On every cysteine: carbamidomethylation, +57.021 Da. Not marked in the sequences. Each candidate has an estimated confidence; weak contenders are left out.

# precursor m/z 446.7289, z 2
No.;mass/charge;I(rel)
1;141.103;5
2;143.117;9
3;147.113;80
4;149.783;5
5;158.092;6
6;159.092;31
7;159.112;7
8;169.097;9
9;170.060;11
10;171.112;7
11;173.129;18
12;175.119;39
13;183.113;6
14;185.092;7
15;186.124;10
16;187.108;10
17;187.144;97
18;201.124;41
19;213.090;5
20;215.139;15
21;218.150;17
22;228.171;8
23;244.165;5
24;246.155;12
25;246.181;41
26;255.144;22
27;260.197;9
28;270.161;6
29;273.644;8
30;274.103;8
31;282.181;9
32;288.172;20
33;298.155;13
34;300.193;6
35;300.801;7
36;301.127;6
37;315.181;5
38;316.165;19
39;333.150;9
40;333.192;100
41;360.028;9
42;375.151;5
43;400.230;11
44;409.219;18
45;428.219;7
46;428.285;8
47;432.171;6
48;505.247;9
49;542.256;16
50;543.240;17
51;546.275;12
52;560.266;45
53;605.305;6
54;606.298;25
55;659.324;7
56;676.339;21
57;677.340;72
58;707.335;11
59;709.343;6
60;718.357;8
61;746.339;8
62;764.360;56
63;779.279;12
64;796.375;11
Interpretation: KGTTGDWK
Match confidence: 99%
Other contenders: none found
Molecular formula: C39H61N11O13
Mass error: -2.0 ppm
Explained intensity: 41%
Bonds covered: 6 of 7
Organism: Rattus norvegicus
Stretches of unproven order: G5-D6
Interpreted peaks:
m/z 147.113: y1
m/z 159.092: W immonium
m/z 169.097: b2-NH3
m/z 186.124: b2
m/z 274.103: int(TGD)
m/z 315.181: y2-H2O
m/z 316.165: y2-NH3
m/z 333.192: y2
m/z 375.151: int(TTGD)
m/z 428.219: b5-NH3
m/z 505.247: y4
m/z 542.256: b6-H2O
m/z 543.240: b6-NH3
m/z 560.266: b6
m/z 606.298: y5
m/z 707.335: y6
m/z 718.357: a7
m/z 746.339: b7
m/z 764.360: y7
Another precursor seems to contribute: KGNNESYHYAR (3+), giving y1 175.119, y2 246.155, y3 409.219, y4 546.275, y5 709.343, y6 796.375

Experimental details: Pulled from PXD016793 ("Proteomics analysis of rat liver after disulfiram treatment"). The origin of the sample is Rattus norvegicus. Peptides were generated by digestion with trypsin. The spectra come from Q Exactive, and fragmentation was by HCD.